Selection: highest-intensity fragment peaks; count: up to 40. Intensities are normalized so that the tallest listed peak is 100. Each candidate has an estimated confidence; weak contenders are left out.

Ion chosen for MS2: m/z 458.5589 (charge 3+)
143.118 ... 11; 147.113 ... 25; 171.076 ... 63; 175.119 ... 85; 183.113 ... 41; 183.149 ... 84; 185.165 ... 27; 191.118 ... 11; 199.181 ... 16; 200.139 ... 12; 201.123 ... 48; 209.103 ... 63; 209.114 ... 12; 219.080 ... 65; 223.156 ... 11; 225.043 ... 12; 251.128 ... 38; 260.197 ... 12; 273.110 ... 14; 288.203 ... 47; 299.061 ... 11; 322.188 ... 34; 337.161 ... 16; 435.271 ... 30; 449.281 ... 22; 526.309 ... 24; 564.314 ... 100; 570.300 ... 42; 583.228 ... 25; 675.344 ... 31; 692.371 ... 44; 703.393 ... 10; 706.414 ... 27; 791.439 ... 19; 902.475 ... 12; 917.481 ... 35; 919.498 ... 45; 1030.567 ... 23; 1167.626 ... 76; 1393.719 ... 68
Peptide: DMAHQVQELFR, 0.99
Modifications: none; Mass error: -0.7 ppm; Intensity explained: 36%; Bond coverage: 7 of 10; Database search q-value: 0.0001; Observed mass: 1372.655 Da; Residues whose order the peaks leave open: D1-H4
What each peak is: 175.119 y1+, 219.080 a2+, 322.188 y2+, 337.161 AHQ internal, 435.271 y3+, 564.314 y4+, 583.228 b5+, 675.344 y5-NH3+, 692.371 y5+, 791.439 y6+, 902.475 y7-NH3+, 919.498 y7+

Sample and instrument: The sample material stems from Mus musculus. Recorded for this sample: material: RNA pull-down eluate from differentiated neuronal cell lysate; extract: desthiobiotinylated RNA affinity purification. Protein cleavage by trypsin. Instrument of acquisition: Q Exactive HF. Charge deconvolution was applied to those fragments whose charge was readable.